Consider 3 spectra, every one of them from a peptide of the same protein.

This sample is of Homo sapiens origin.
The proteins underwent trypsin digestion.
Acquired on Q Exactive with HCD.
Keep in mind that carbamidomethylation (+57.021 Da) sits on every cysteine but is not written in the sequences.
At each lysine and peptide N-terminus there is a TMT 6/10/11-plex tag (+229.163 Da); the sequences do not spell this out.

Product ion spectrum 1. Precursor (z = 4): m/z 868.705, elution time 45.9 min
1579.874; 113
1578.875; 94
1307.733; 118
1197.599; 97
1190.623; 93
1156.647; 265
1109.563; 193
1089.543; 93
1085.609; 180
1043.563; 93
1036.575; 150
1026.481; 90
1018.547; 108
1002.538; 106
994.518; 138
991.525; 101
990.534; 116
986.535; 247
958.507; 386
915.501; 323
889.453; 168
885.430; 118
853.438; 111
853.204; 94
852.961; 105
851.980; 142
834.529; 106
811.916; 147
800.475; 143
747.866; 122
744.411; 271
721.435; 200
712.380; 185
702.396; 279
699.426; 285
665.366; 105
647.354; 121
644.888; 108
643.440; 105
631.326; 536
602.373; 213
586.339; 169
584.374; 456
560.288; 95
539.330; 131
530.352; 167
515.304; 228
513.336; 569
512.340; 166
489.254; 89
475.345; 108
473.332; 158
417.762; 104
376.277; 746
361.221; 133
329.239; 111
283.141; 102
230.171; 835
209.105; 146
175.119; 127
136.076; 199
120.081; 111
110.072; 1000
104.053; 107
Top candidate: VADALTN(deam)AVAHVDDM(ox)PNALSALSDLHAHK
Probability: 0.98
Assignments:
  104.053 imm(M)
  110.072 imm(H)
  209.105 int AH
  230.171 intact tag
  283.141 int PNA
  329.239 b1
  361.221 y4^2+
  376.277 y1
  417.762 y5^2+
  513.336 y2
  515.304 b3
  584.374 y3
  586.339 b4
  647.354 b11^2+
  699.426 b5
  702.396 y11-NH3^2+
  721.435 y4
  800.475 b6
  811.916 b14^2+
  851.980 y14^2+
  885.430 b15^2+
  915.501 b7
  986.535 b8
  1036.575 y7
  1085.609 b9
  1156.647 b10
  1307.733 y10

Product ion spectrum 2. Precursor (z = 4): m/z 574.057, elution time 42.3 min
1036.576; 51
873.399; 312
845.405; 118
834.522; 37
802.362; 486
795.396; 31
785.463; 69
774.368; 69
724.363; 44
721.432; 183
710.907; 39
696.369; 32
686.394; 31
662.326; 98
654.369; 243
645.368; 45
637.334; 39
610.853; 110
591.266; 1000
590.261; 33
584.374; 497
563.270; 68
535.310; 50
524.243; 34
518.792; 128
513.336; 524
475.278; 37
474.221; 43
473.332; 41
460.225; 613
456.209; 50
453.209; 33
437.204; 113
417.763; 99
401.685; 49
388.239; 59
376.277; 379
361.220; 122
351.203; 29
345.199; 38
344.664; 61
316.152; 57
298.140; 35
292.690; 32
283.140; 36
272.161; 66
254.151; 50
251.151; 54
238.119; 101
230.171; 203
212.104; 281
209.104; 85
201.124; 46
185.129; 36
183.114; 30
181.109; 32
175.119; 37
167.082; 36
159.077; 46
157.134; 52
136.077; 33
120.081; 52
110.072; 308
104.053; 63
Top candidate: DDMPNALSALSDLHAHK
Probability: 0.99
Assignments:
  104.053 imm(M)
  110.072 imm(H)
  157.134 int AL-CO
  159.077 int SA
  181.109 int HA-CO
  183.114 int LS-H2O
  185.129 int AL
  201.124 int LS
  209.104 int HA
  212.104 int PN
  230.171 intact tag
  251.151 int LH
  254.151 int ALS-H2O
  272.161 int ALS
  283.140 int PNA
  292.690 y3^2+
  298.140 int LSD-H2O
  316.152 int LSD
  345.199 b1
  361.220 y4^2+
  376.277 y1
  417.763 y5^2+
  453.209 int SDLH
  460.225 b2
  475.278 y6^2+
  513.336 y2
  518.792 y7^2+
  563.270 a3
  584.374 y3
  591.266 b3
  610.853 y9^2+
  645.368 y10-H2O^2+
  654.369 y10^2+
  710.907 y11^2+
  721.432 y4
  774.368 a5
  802.362 b5
  834.522 y5
  845.405 a6
  873.399 b6
  1036.576 y7

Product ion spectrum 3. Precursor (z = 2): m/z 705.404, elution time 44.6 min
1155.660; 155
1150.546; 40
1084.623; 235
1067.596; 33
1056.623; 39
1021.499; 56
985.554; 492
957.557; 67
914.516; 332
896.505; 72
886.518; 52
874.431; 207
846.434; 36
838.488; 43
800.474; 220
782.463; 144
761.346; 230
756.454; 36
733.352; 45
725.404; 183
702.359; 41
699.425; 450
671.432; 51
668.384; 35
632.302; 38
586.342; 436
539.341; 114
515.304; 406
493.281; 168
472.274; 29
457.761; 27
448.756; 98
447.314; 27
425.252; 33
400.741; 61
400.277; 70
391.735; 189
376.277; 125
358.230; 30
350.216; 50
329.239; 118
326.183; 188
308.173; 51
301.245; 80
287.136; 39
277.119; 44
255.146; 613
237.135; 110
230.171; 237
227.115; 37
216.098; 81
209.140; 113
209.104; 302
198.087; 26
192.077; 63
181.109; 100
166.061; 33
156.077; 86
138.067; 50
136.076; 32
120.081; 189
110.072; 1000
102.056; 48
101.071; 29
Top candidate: VADALTNAVAHV
Probability: 0.99
Assignments:
  110.072 imm(H)
  181.109 int AH-CO
  198.087 int TN-H2O
  209.104 int AH
  216.098 int TN
  230.171 intact tag
  237.135 y2-H2O
  255.146 y2
  287.136 int TNA
  301.245 a1
  308.173 y3-H2O
  326.183 y3
  329.239 b1
  400.277 b2
  425.252 y4
  515.304 b3
  586.342 b4
  671.432 a5
  699.425 b5
  782.463 b6-H2O
  800.474 b6
  886.518 a7
  896.505 b7-H2O
  914.516 b7
  957.557 a8
  985.554 b8
  1056.623 a9
  1067.596 b9-NH3
  1084.623 b9
  1155.660 b10

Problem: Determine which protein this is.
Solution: Hemoglobin subunit alpha (HBA1, P69905).

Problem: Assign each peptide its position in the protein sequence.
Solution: VADALTNAVAHV (63-74), VADALTNAVAHVDDMPNALSALSDLHAHK (63-91), DDMPNALSALSDLHAHK (75-91).

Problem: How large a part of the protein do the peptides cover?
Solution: Out of 142 residues, 29; that is 20%.